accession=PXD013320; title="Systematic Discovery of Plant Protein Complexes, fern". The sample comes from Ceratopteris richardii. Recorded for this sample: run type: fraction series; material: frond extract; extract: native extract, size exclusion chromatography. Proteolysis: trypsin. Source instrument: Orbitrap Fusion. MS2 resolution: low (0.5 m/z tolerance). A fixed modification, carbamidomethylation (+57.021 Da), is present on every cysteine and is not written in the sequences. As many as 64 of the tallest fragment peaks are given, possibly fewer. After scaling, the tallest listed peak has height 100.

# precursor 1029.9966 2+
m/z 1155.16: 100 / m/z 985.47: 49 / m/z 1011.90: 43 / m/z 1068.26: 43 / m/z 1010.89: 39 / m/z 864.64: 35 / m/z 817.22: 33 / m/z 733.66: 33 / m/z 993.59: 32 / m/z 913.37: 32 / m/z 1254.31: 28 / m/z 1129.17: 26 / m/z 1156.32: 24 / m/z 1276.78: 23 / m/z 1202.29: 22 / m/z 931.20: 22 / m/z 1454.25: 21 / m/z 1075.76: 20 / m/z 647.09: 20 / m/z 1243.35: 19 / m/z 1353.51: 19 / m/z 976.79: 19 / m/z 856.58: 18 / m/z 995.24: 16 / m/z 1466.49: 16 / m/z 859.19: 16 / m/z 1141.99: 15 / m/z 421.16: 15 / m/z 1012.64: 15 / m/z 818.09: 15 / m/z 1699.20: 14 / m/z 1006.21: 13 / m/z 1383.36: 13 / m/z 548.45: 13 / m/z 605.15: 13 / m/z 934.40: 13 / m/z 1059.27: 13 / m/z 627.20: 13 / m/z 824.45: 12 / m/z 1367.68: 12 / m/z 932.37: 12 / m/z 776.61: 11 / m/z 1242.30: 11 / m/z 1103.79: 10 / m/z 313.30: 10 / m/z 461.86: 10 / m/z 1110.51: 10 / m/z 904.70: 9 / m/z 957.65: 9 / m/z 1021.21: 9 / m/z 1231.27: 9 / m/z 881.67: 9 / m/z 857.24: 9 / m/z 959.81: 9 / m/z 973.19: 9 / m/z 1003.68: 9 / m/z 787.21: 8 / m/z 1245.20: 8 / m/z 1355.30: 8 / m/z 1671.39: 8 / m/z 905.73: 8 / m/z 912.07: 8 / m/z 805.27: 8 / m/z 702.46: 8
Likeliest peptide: ASGDYVIVVSHNPDNNTTR
Probability: 99%
Elemental formula: C86H135N27O32; Matched intensity: 41%; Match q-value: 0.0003; Species: Ceratopteris richardii; Order taken from the database: A1-D4, Y5-V6, P13-D14, N15-R19
Fragment assignments:
- 605.15: y5
- 817.22: y7
- 931.20: y8
- 1068.26: y9
- 1155.16: y10
- 1254.31: y11
- 1353.51: y12
- 1466.49: y13
- 733.66: y13++
- 864.64: y15++
- 805.27: b8
- 1242.30: b12
- 985.47: y18-H2O++
- 787.21: b8-H2O
- 973.19: b10-H2O
- 818.09: y7 13C
- 932.37: y8 13C
- 1156.32: y10 13C